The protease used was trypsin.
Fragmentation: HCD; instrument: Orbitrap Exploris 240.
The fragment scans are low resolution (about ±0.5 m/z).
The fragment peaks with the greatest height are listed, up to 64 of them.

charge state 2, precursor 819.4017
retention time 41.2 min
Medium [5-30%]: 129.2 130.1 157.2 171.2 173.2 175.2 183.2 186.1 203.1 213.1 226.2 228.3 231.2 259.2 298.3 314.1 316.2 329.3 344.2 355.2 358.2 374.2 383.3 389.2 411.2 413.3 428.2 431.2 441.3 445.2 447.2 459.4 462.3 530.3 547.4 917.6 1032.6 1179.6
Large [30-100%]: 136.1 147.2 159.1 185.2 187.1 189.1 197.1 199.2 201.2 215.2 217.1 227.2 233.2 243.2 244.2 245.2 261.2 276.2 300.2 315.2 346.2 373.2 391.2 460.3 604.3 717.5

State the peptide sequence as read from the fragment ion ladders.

Since the precursor at m/z 819.4017 has charge 2+, its neutral mass is 1636.789 Da.

Beginning at water plus a proton (19.018), read the y ions from the C-terminus:
y1 147.2: +128.2 = K/Q
y2 276.2: +129.0 = E
y3 373.2: +97.0 = P
y4 460.3: +87.1 = S
y5 547.4: +87.1 = S
y6 604.3: +56.9 = G
y7 717.5: +113.2 = L/I
y9 917.6: +200.1 = possibly A + E, or C + P, or L/I + S, or T + V
y10 1032.6: +115.0 = D
y11 1179.6: +147.0 = F
From the last y ion to the whole peptide (MH+): 458.2 = an open gap

b series, read from the N-terminus, beginning at a proton (1.007):
b2 217.1: +216.1 = possibly C + L/I, or D + T, or E + S
b3 346.2: +129.1 = E

Joining the ladders at b 346.2 and y 1179.6: 113.0 = L/I

Result: [216.1]ELFD[200.1]LGSSPE(K/Q), incomplete where a mass is shown. L stands for leucine or isoleucine, which have the same mass.

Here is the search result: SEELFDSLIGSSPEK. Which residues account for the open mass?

SE weighs 216.075, for the gap of 216.1.
SL weighs 200.116, for the gap of 200.1.
Total: 1636.783 Da calculated, 1636.789 Da from the precursor.

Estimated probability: 99%
Peak annotations:
130.1  y1-17
147.2  y1
189.1  a2
199.2  b2-18
217.1  b2
259.2  y2-17
276.2  y2
346.2  b3
355.2  y3-18
373.2  y3
431.2  a4
441.3  b4-18
459.4  b4 or y9^2
460.3  y4
530.3  y5-17
547.4  y5
604.3  y6
717.5  y7
917.6  y9
1032.6  y10
1179.6  y11